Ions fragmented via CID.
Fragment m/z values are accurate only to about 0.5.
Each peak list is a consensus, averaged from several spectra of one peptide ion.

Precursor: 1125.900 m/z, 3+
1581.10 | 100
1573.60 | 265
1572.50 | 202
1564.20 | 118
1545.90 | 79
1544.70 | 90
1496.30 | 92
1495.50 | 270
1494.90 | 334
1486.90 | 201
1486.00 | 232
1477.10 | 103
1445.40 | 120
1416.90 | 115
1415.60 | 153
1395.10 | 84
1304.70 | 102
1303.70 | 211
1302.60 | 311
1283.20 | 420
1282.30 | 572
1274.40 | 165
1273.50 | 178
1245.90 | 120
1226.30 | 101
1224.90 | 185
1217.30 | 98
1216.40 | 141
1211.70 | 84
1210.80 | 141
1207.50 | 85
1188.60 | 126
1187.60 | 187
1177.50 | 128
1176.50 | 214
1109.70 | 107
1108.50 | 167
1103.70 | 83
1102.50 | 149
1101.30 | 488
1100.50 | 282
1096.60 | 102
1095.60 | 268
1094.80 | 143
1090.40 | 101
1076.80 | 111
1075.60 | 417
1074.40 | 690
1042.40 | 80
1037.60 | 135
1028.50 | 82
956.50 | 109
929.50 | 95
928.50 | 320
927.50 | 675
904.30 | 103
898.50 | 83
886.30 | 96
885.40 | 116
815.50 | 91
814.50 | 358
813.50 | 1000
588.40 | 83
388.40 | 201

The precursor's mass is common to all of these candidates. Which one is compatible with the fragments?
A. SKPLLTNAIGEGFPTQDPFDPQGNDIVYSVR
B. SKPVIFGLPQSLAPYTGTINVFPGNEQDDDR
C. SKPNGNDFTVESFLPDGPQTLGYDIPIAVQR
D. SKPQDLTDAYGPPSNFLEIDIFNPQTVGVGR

Choice D, SKPQDLTDAYGPPSNFLEIDIFNPQTVGVGR. Compare the matched b and y ions: 3 for A, 3 for B, 3 for C and 25 for D.

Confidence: 99%
Peak identities: 388.40 = y4, 588.40 = y6, 813.50 = y8, 814.50 = y8 isotope, 885.40 = b8, 927.50 = y9, 928.50 = y9 isotope, 956.50 = b9, 1028.50 = b19-H2O^2+, 1037.60 = b19^2+, 1074.40 = y10, 1075.60 = y10 isotope, 1100.50 = y20^2+, 1176.50 = b11, 1177.50 = b11 isotope, 1187.60 = y11, 1188.60 = y11 isotope, 1210.80 = y22^2+, 1273.50 = b12, 1274.40 = b12 isotope, 1282.30 = b23^2+, 1302.60 = y12, 1395.10 = b25^2+, 1415.60 = y13, 1445.40 = b26^2+, 1494.90 = b27^2+, 1544.70 = y14, 1581.10 = y29^2+